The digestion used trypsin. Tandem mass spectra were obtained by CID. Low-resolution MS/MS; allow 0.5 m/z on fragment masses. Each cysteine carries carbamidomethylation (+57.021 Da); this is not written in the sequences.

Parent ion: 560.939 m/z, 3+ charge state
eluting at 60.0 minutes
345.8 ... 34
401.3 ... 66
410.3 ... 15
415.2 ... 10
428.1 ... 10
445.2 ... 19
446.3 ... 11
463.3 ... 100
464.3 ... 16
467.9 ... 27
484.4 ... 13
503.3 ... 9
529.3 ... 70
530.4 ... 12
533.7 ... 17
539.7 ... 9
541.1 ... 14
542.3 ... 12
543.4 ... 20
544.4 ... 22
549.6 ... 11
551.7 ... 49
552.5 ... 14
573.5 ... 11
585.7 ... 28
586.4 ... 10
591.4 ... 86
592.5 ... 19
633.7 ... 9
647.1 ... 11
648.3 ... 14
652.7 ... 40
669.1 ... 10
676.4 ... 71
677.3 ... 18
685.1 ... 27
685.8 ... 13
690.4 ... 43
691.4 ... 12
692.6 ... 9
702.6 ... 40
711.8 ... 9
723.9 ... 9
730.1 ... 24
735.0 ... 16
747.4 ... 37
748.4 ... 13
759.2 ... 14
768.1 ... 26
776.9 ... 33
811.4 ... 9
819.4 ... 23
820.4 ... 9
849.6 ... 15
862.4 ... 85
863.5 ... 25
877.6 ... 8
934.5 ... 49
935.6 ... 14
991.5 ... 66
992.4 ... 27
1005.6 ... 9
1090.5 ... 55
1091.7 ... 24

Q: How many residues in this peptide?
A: It has 14 residues.

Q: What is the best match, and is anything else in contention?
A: REENFADEVKGQMK
Probability: 99%

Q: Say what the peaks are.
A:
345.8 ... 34 y6(2+)
401.3 ... 66 ?
410.3 ... 15 y7(2+)
415.2 ... 10 b3
428.1 ... 10 ?
445.2 ... 19 ?
446.3 ... 11 ?
463.3 ... 100 y4
464.3 ... 16 y4 iso1
467.9 ... 27 y8(2+)
484.4 ... 13 ?
503.3 ... 9 y9(2+)
529.3 ... 70 b4
530.4 ... 12 b4 iso1
533.7 ... 17 ?
539.7 ... 9 ?
541.1 ... 14 ?
542.3 ... 12 ?
543.4 ... 20 ?
544.4 ... 22 ?
549.6 ... 11 ?
551.7 ... 49 ?
552.5 ... 14 ?
573.5 ... 11 ?
585.7 ... 28 ?
586.4 ... 10 ?
591.4 ... 86 y5
592.5 ... 19 y5 iso1
633.7 ... 9 ?
647.1 ... 11 ?
648.3 ... 14 a5
652.7 ... 40 ?
669.1 ... 10 ?
676.4 ... 71 b5
677.3 ... 18 b5 iso1
685.1 ... 27 ?
685.8 ... 13 ?
690.4 ... 43 y6
691.4 ... 12 y6 iso1
692.6 ... 9 ?
702.6 ... 40 b12(2+)
711.8 ... 9 ?
723.9 ... 9 ?
730.1 ... 24 ?
735.0 ... 16 ?
747.4 ... 37 b6
748.4 ... 13 b6 iso1
759.2 ... 14 ?
768.1 ... 26 b13(2+)
776.9 ... 33 ?
811.4 ... 9 ?
819.4 ... 23 ?
820.4 ... 9 ?
849.6 ... 15 ?
862.4 ... 85 b7
863.5 ... 25 b7 iso1
877.6 ... 8 ?
934.5 ... 49 y8
935.6 ... 14 y8 iso1
991.5 ... 66 b8
992.4 ... 27 b8 iso1
1005.6 ... 9 y9
1090.5 ... 55 b9
1091.7 ... 24 b9 iso1

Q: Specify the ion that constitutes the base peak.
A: Assignment for m/z 463.3: y4, i.e. the last 4 residues (GQMK), charge 1+.

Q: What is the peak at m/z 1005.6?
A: You are looking at y9 at m/z 1005.6, which corresponds to the last 9 residues (ADEVKGQMK), charge 1+.